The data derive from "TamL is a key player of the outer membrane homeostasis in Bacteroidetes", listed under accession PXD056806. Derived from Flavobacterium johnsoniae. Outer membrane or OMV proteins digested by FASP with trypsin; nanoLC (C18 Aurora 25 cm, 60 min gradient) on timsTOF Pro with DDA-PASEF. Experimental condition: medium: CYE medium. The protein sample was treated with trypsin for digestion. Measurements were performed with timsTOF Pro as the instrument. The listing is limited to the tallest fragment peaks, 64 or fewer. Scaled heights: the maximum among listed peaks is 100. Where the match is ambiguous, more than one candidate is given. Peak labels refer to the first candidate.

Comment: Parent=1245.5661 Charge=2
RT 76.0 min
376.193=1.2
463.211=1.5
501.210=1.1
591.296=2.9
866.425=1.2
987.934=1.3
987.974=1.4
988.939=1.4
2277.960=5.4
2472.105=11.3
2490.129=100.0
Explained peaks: 376.193 y4, 591.296 y6 +QS, 987.934 y20++, 2277.960 y23 +DGM, 2490.129 precursor
Peptide: VIDGMPINNGNNTNDGTTAQSSGGR
How sure: 60%